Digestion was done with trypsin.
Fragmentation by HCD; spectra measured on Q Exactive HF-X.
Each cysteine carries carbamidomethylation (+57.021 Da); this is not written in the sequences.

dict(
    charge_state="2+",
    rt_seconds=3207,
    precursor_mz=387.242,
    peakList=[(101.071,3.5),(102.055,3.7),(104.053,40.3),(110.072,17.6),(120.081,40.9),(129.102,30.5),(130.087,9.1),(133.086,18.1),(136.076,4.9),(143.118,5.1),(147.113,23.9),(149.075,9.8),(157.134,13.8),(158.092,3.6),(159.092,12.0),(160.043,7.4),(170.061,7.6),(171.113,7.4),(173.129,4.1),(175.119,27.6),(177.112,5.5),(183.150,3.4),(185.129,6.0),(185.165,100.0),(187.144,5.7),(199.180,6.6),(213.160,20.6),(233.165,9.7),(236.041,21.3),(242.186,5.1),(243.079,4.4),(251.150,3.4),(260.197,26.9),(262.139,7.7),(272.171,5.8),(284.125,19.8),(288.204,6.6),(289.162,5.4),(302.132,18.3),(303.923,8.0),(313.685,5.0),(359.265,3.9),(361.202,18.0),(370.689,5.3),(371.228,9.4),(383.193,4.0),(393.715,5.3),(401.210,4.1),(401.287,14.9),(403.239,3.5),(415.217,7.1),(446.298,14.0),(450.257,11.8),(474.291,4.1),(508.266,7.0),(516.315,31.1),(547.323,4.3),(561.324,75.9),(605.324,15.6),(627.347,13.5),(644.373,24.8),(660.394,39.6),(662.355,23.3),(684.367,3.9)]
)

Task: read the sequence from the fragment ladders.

Precursor m/z = 387.242, charge = 2+, neutral mass = 772.469 Da.

The y series goes from the C-terminus, and its starting value is water plus a proton (19.018):
y1 147.113: +128.095 = K
y2 260.197: +113.084 = L/I
y3 359.265: +99.068 = V
y4 446.298: +87.033 = S
y5 561.324: +115.026 = D
y6 660.394: +99.070 = V
From the final y ion to the whole peptide (MH+): 113.08 = L/I

Here is the b series, read from the N-terminus and starting from a proton (1.007):
b2 213.160: +212.153 = a gap that fits L/I + V (order open)
b4 415.217: +202.057 = a gap that fits D + S (order open)
Final b -> MH+ less water: 340.25 = an open gap

Match: LVDSVLK, calculated mass 772.469 Da. Note that the steps do not separate L from I.

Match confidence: very high
Marked peaks: 185.165 a2+, 561.324 y5+, 660.394 y6+, 129.102 y1-H2O+, 260.197 y2+, 147.113 y1+, 213.160 b2+, 446.298 y4+, 130.087 y1-NH3+, 415.217 b4+, 242.186 y2-H2O+, 359.265 y3+